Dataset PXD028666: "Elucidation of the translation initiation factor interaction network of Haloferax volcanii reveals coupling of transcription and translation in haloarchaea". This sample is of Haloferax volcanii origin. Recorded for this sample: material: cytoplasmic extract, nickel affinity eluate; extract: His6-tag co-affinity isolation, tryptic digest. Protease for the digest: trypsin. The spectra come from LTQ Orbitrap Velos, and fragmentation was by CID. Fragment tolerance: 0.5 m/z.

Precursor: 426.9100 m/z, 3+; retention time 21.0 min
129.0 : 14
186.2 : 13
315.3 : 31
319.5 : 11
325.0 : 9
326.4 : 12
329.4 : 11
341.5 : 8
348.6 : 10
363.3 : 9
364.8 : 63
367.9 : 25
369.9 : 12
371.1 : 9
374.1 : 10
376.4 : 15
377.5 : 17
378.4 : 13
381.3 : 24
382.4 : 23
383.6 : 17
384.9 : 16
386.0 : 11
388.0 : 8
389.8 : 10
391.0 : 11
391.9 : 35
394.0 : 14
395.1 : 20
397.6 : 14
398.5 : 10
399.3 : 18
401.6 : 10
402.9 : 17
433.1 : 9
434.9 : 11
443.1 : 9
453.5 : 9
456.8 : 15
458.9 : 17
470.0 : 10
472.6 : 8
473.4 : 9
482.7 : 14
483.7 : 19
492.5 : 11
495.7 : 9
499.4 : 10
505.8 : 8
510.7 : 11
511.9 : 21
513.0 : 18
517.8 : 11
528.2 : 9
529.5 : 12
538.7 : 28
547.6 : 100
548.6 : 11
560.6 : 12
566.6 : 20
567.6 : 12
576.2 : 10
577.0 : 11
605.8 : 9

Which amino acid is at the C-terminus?
The residue is lysine (K).

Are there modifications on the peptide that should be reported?
No.

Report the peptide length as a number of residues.
Length: 13 residues.

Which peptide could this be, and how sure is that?
GKATIGNAGKFSK
ID confidence: probable
Other contenders: n/a

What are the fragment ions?
381.3	y3
376.4	y7^2+
511.9	y10^2+
547.6	y11^2+
186.2	b2
528.2	b6